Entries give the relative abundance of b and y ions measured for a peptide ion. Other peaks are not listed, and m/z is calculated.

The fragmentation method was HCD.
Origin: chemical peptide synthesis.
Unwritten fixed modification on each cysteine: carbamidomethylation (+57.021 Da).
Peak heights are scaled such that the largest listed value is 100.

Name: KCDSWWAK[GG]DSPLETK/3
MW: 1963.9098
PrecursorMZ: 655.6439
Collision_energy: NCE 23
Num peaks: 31
147.113 12 y1
248.160 41 y2
289.133 3 b2
294.174 2 y5++
377.203 9 y3
404.160 7 b3
432.179 12 b6++
467.697 4 b7++
490.287 3 y4
491.192 5 b4
516.272 64 y8++
551.791 76 y9++
587.340 37 y5
588.766 48 b8++
644.830 41 y10++
646.280 41 b9++
674.372 47 y6
677.271 50 b5
689.796 23 b10++
737.870 2 y11++
781.386 9 y12++
789.399 100 y7
794.864 10 b12++
838.899 7 y13++
859.386 33 b13++
863.350 52 b6
909.909 11 b14++
918.915 33 y14++
934.388 47 b7
1031.537 36 y8
1102.574 24 y9

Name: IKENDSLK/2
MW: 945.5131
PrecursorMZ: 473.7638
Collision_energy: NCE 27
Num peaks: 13
147.113 15 y1
242.186 11 b2
260.197 3 y2
347.229 10 y3
371.229 4 b3
417.222 68 y7++
462.256 2 y4
576.299 9 y5
600.299 6 b5
687.331 12 b6
705.341 100 y6
800.415 5 b7
833.436 29 y7

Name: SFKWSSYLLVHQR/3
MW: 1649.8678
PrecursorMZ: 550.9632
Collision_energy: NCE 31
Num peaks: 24
175.119 23 y1
220.622 13 y3++
235.108 10 b2
270.156 17 y4++
303.178 17 y2
326.698 10 y5++
440.236 63 y3
500.250 3 b8++
508.288 13 y8++
539.305 70 y4
549.282 10 b4
551.804 100 y9++
636.314 13 b5
644.844 30 y10++
652.389 57 y5
708.891 27 y11++
723.346 7 b6
765.473 13 y6
886.409 13 b7
928.536 7 y7
999.493 13 b8
1015.568 7 y8
1102.600 10 y9
1112.578 3 b9

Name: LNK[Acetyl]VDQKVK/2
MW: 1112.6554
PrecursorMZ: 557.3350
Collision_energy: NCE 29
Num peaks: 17
147.113 45 y1
228.134 26 b2
246.181 18 y2
374.276 7 y3
398.240 73 b3
434.748 2 b7++
443.771 46 y7++
497.308 13 b4
500.793 100 y8++
502.335 28 y4
612.335 9 b5
617.362 60 y5
716.430 74 y6
868.489 7 b7
886.536 64 y7
967.557 25 b8
1000.579 18 y8

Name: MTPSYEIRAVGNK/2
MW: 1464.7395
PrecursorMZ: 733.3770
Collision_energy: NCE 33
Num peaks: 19
147.113 8 y1
233.095 12 b2
261.156 5 y2
318.177 9 y3
330.148 3 b3
417.246 1 y4
488.283 2 y5
525.291 5 y9++
568.807 7 y10++
617.333 100 y11++
644.384 4 y6
667.857 9 y12++
757.468 10 y7
886.510 11 y8
978.471 4 b8
1049.574 13 y9
1136.606 18 y10
1148.577 2 b10
1233.659 38 y11